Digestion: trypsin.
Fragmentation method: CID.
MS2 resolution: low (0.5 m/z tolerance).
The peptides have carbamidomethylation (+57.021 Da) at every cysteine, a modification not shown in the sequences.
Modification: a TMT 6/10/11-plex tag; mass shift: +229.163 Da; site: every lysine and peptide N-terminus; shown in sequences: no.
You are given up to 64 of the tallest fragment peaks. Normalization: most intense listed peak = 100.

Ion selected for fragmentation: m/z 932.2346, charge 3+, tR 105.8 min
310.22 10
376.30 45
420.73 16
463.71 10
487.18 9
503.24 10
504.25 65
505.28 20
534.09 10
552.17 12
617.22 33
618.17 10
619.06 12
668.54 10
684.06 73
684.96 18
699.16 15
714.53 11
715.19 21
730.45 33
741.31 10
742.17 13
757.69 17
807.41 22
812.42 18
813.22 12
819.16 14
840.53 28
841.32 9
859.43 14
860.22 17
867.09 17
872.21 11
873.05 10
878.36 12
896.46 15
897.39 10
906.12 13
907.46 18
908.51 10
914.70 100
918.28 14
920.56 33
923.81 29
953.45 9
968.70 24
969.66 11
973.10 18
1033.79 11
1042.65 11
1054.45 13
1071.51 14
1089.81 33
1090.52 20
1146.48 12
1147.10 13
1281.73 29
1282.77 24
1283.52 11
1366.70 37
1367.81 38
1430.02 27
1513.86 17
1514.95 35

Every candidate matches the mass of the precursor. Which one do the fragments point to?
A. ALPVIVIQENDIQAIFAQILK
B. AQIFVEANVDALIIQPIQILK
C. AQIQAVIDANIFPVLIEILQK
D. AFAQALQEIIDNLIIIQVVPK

Option: C; peptide: AQIQAVIDANIFPVLIEILQK. b and y ions matched: 2 for A, 2 for B, 14 for C and 4 for D.

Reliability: 99%
Assigned peaks: y1 = 376.30; y2 = 504.25; y3 = 617.22; y4 = 730.45; y5 = 859.43; y9 = 1281.73; y10²⁺ = 715.19; b5 = 741.31; b6 = 840.53; b7 = 953.45; b11 = 1366.70; b11²⁺ = 684.06; b12 = 1513.86; b12²⁺ = 757.69; b16²⁺ = 968.70; b18²⁺ = 1089.81; b19²⁺ = 1146.48; a6 = 812.42; y2-NH3 or y6²⁺ = 487.18; y2 13C = 505.28; y3 13C = 618.17; y9 13C = 1282.77; b11 13C = 1367.81